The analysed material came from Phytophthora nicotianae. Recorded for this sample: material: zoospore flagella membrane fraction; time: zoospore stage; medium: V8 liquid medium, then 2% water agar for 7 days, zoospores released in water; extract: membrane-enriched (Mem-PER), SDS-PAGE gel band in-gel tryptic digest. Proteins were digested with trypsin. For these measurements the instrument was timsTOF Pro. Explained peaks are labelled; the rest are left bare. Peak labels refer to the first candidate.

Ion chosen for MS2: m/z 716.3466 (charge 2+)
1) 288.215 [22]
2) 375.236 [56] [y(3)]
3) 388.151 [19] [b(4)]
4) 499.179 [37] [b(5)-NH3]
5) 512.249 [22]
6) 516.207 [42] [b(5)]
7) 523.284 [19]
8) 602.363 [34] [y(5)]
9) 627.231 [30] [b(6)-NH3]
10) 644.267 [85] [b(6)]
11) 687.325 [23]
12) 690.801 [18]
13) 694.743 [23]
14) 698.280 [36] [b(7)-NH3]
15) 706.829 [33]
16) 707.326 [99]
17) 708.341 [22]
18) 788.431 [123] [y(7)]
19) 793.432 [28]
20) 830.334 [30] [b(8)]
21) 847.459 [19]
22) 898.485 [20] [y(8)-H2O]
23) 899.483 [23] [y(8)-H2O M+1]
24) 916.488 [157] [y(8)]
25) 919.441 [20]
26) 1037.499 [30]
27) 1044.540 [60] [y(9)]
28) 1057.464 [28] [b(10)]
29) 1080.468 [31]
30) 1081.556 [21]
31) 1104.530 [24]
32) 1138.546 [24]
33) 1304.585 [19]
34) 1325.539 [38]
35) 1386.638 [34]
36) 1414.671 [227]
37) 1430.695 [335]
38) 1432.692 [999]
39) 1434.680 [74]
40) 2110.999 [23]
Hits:
- SGDQQQADNLSLR (prob. 0.90)
Modified residues: none
Theoretical neutral mass: 1430.6750 Da
Error: +2.6 ppm
Share of listed intensity explained: 26%
Neutral mass: 1430.679 Da
Order taken from the database: S1-Q4, A7-D8, N9-L10, S11-R13